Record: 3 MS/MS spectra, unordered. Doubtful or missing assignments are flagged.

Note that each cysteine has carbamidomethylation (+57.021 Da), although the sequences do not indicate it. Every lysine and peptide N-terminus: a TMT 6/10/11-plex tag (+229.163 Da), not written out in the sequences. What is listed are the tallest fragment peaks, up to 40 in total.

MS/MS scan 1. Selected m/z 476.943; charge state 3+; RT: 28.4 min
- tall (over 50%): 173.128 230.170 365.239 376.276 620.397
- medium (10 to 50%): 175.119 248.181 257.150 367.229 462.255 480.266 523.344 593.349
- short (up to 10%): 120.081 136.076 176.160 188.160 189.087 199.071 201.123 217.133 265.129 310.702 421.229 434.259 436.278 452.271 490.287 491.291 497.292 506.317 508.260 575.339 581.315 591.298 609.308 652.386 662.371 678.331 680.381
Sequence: SLYSEPFK
Confidence in the match: 0.70
Also possible: SYLSEPFK (confidence 0.25)
The order of two neighbouring residues is in doubt.
Measured neutral mass: 1427.807 Da
Marked peaks, assuming the first:
y3 620.397
y1 376.276
cleaved tag 230.170
y2 523.344
b3 593.349
imm F 120.081
imm Y 136.076
y2-NH3 506.317
b4 680.381
y3++ 310.702
a4 652.386
b4-H2O 662.371
b3-H2O 575.339

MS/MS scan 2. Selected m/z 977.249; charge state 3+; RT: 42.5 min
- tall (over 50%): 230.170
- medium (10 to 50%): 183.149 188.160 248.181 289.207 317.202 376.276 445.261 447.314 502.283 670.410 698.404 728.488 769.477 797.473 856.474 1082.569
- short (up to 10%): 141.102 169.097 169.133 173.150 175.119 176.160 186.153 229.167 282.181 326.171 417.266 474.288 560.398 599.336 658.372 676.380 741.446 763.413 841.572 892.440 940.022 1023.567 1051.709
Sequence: SQGPVVPEPTKGQDPIIPALAK
Confidence in the match: 0.99
Also possible: none in contention
Modified residues: only the fixed ones
Formula: C125[13C]12H228N29[15N]3O37
Explained intensity: 81%
Measured neutral mass: 2928.725 Da
Marked peaks:
cleaved tag 230.170
y5 728.488
b5 698.404
a5 670.410
y1 376.276
b3 502.283
b6 797.473
b1 317.202
b2 445.261
PTKGQD internal 856.474
y2 447.314
a6 769.477
a1 289.207
a2 417.266
b14++ 940.022
y3 560.398
b4 599.336
IPA internal 282.181
PA internal 169.097
a3 474.288
y6 841.572
b8 1023.567
PTKGQ internal 741.446
PA-CO internal 141.102
y8 1051.709
KGQD internal 658.372
VPE internal 326.171

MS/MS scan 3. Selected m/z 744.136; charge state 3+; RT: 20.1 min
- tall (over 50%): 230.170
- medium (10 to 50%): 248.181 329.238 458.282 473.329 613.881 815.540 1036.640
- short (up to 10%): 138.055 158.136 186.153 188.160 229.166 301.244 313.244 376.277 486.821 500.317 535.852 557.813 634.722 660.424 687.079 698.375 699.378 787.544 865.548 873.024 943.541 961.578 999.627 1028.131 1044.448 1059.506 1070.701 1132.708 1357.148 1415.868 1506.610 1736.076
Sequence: VEKPSVQSSKPK
Confidence in the match: 0.99
Also possible: none in contention
Modified residues: only the fixed ones
Formula: C89[13C]16H180N20[15N]4O27
Explained intensity: 56%
Measured neutral mass: 2229.386 Da
Marked peaks:
cleaved tag 230.170
y2 473.329
b2 458.282
b3 815.540
b1 329.238
b7++ 613.881
a1 301.244
y6 1132.708
b5++ 500.317
a3 787.544
y9 1415.868
y1 376.277
b5 999.627

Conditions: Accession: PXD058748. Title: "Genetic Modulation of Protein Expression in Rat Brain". The sample was sourced from Rattus norvegicus. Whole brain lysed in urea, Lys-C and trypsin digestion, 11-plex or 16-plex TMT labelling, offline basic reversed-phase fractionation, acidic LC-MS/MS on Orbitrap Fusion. Proteins were proteolysed with trypsin. Measured on Orbitrap Fusion (HCD).